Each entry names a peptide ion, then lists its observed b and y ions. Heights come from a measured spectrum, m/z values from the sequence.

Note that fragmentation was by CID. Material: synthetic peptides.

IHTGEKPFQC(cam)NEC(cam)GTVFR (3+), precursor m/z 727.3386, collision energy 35
251.150: 18 (b2)
290.166: 4 (y5++)
322.187: 3 (y2)
352.198: 3 (b3)
370.181: 1 (y6++)
382.208: 1 (b7++)
409.219: 1 (b4)
421.256: 2 (y3)
491.724: 1 (y8++)
519.772: 1 (b9++)
522.303: 1 (y4)
538.262: 1 (b5)
579.325: 6 (y5)
599.787: 1 (b10++)
656.809: 2 (b11++)
666.357: 1 (b6)
709.303: 57 (y11++)
721.330: 20 (b12++)
739.356: 6 (y6)
757.829: 7 (y12++)
763.410: 1 (b7)
801.345: 1 (b13++)
821.877: 7 (y13++)
829.856: 1 (b14++)
868.398: 3 (y7)
880.380: 1 (b15++)
886.398: 3 (y14++)
910.478: 1 (b8)
914.909: 45 (y15++)
965.433: 100 (y16++)
982.441: 3 (y8)
1003.448: 2 (b17++)
1033.962: 1 (y17++)
1038.537: 2 (b9)
1142.472: 3 (y9)
1198.567: 1 (b10)
1270.530: 1 (y10)
1312.610: 1 (b11)
1514.651: 2 (y12)

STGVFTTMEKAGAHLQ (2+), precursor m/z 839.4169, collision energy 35
246.108: 1 (b3)
260.160: 3 (y2)
345.177: 5 (b4)
397.219: 10 (y3)
427.230: 1 (y8++)
468.257: 4 (y4)
492.245: 4 (b5)
525.278: 17 (y5)
543.274: 3 (y10++)
577.282: 2 (b11++)
593.293: 8 (b6)
593.798: 8 (y11++)
596.315: 18 (y6)
641.311: 3 (b13++)
667.332: 30 (y12++)
694.341: 4 (b7)
709.840: 53 (b14++)
716.866: 12 (y13++)
724.410: 23 (y7)
745.377: 29 (y14++)
766.382: 100 (b15++)
795.901: 4 (y15++)
825.381: 4 (b8)
853.453: 19 (y8)
954.424: 5 (b9)
984.493: 29 (y9)
1082.519: 6 (b10)
1085.541: 36 (y10)
1153.556: 15 (b11)
1186.589: 38 (y11)
1210.577: 11 (b12)
1281.614: 19 (b13)
1333.657: 24 (y12)
1418.673: 12 (b14)
1432.725: 1 (y13)
1489.747: 1 (y14)
1531.757: 5 (b15)

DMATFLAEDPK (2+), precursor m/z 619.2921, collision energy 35
244.166: 54 (y2)
247.075: 39 (b2)
318.112: 26 (b3)
359.193: 55 (y3)
410.216: 1 (y7++)
419.159: 45 (b4)
460.740: 3 (y8++)
488.235: 49 (y4)
496.258: 10 (y9++)
559.272: 90 (y5)
561.779: 6 (y10++)
566.228: 25 (b5)
672.356: 77 (y6)
679.312: 60 (b6)
750.349: 38 (b7)
819.425: 100 (y7)
879.392: 69 (b8)
920.472: 79 (y8)
991.509: 88 (y9)
994.419: 49 (b9)
1091.471: 1 (b10)

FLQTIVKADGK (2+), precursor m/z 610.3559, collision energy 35
204.134: 31 (y2)
261.160: 16 (b2)
309.184: 1 (y6++)
319.161: 7 (y3)
389.218: 14 (b3)
390.198: 16 (y4)
416.250: 2 (y8++)
451.279: 1 (b8++)
480.280: 51 (y9++)
490.266: 14 (b4)
508.792: 1 (b9++)
518.293: 29 (y5)
536.822: 25 (y10++)
537.303: 25 (b10++)
603.350: 6 (b5)
617.362: 50 (y6)
702.419: 8 (b6)
730.446: 29 (y7)
830.513: 3 (b7)
831.493: 80 (y8)
901.551: 10 (b8)
959.552: 45 (y9)
1016.578: 100 (b9)
1072.636: 2 (y10)
1073.599: 7 (b10)

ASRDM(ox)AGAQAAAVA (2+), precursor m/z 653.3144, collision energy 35
189.123: 1 (y2)
260.160: 1 (y3)
315.178: 1 (b3)
331.198: 1 (y4)
353.153: 1 (b7++)
388.671: 1 (b8++)
402.235: 1 (y5)
430.204: 1 (b4)
452.701: 1 (b9++)
488.219: 2 (b10++)
523.738: 14 (b11++)
530.293: 2 (y6)
559.256: 67 (b12++)
577.240: 6 (b5)
608.791: 100 (b13++)
617.796: 1 (y13++)
648.277: 1 (b6)
658.352: 1 (y8)
705.298: 1 (b7)
729.389: 1 (y9)
776.336: 2 (b8)
876.424: 1 (y10)
904.394: 4 (b9)
975.431: 3 (b10)
991.451: 1 (y11)
1046.468: 5 (b11)
1117.505: 5 (b12)
1147.552: 1 (y12)
1216.574: 1 (b13)

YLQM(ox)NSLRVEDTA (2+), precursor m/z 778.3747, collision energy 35
277.155: 2 (b2)
306.130: 3 (y3)
402.217: 1 (y7++)
405.213: 4 (b3)
435.172: 4 (y4)
502.754: 1 (y9++)
511.758: 5 (b8++)
534.241: 7 (y5)
552.249: 4 (b4)
561.292: 8 (b9++)
576.272: 1 (y10++)
625.814: 34 (b10++)
640.301: 23 (y11++)
666.292: 4 (b5)
683.327: 66 (b11++)
690.342: 20 (y6)
696.843: 2 (y12++)
733.851: 100 (b12++)
753.324: 3 (b6)
803.426: 6 (y7)
866.408: 6 (b7)
890.458: 7 (y8)
1004.501: 8 (y9)
1022.509: 24 (b8)
1121.577: 31 (b9)
1151.536: 11 (y10)
1250.620: 26 (b10)
1279.595: 4 (y11)
1365.647: 7 (b11)
1392.679: 1 (y12)
1466.694: 1 (b12)

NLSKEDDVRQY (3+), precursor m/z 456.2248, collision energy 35
182.081: 2 (y1)
222.134: 1 (b4++)
228.134: 7 (b2)
233.624: 1 (y3++)
283.158: 1 (y4++)
286.656: 1 (b5++)
310.140: 1 (y2)
315.166: 1 (b3)
340.672: 1 (y5++)
344.169: 1 (b6++)
398.185: 1 (y6++)
401.682: 1 (b7++)
443.261: 1 (b4)
462.707: 1 (y7++)
466.241: 6 (y3)
526.754: 2 (y8++)
529.267: 1 (b9++)
565.309: 2 (y4)
570.270: 100 (y9++)
572.304: 1 (b5)
593.297: 3 (b10++)
626.812: 6 (y10++)
680.336: 1 (y5)
687.331: 1 (b6)
795.363: 1 (y6)
802.358: 1 (b7)
901.426: 1 (b8)
924.406: 1 (y7)
1052.501: 1 (y8)

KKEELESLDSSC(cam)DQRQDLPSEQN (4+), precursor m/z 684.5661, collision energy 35
210.127: 1 (b5+++)
253.141: 1 (b6+++)
257.197: 1 (b2)
258.145: 1 (b4++)
261.119: 3 (y2)
282.152: 1 (b7+++)
319.847: 1 (b8+++)
358.189: 1 (b9+++)
379.208: 1 (b6++)
386.240: 1 (b3)
387.200: 1 (b10+++)
390.162: 1 (y3)
416.210: 1 (b11+++)
469.554: 1 (b12+++)
477.194: 1 (y4)
479.266: 2 (b8++)
507.896: 1 (b13+++)
515.282: 1 (b4)
536.780: 8 (b9++)
550.582: 1 (b14+++)
574.247: 45 (y5)
580.296: 2 (b10++)
602.616: 7 (b15+++)
623.812: 2 (b11++)
628.366: 3 (b5)
645.302: 5 (b16+++)
665.305: 2 (y11++)
687.331: 1 (y6)
721.339: 70 (b18+++)
745.320: 1 (y12++)
753.690: 6 (b19+++)
757.409: 2 (b6)
761.341: 5 (b13++)
782.701: 13 (b20+++)
788.836: 1 (y13++)
802.358: 1 (y7)
825.715: 43 (b21+++)
832.352: 3 (y14++)
844.441: 1 (b7)
868.401: 100 (b22+++)
930.416: 1 (y8)
946.408: 2 (y16++)
957.525: 1 (b8)
967.450: 1 (b16++)
1024.963: 9 (b17++)
1054.445: 1 (y18++)
1072.552: 2 (b9)
1081.505: 7 (b18++)
1086.517: 1 (y9)
1130.031: 1 (b19++)
1159.584: 1 (b10)
1173.547: 1 (b20++)
1214.576: 1 (y10)
1238.069: 1 (b21++)
1246.616: 1 (b11)
1406.647: 1 (b12)
1521.674: 1 (b13)
1649.732: 1 (b14)

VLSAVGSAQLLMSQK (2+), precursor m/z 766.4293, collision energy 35
275.171: 2 (y2)
300.192: 2 (b3)
362.203: 39 (y3)
371.229: 7 (b4)
424.239: 1 (y7++)
470.297: 16 (b5)
493.244: 51 (y4)
503.273: 1 (y9++)
527.319: 6 (b6)
531.784: 1 (y10++)
581.318: 2 (y11++)
606.328: 23 (y5)
614.351: 5 (b7)
616.837: 4 (y12++)
660.353: 25 (y13++)
685.388: 10 (b8)
716.895: 4 (y14++)
719.412: 30 (y6)
813.446: 12 (b9)
847.471: 24 (y7)
918.508: 18 (y8)
926.531: 19 (b10)
1005.540: 25 (y9)
1039.615: 43 (b11)
1062.561: 100 (y10)
1161.630: 22 (y11)
1170.655: 45 (b12)
1232.667: 5 (y12)
1257.687: 6 (b13)
1319.699: 12 (y13)
1385.746: 6 (b14)

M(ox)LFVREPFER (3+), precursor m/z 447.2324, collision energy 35
175.119: 3 (y1)
226.119: 1 (y3++)
261.127: 12 (b2)
274.645: 6 (y4++)
304.162: 3 (y2)
332.186: 2 (b5++)
339.166: 1 (y5++)
396.707: 7 (b6++)
408.195: 13 (b3)
417.217: 15 (y6++)
451.230: 2 (y3)
466.751: 35 (y7++)
507.264: 2 (b4)
540.285: 100 (y8++)
548.283: 10 (y4)
583.289: 2 (b9++)
596.827: 13 (y9++)
663.365: 1 (b5)
677.325: 1 (y5)
792.407: 1 (b6)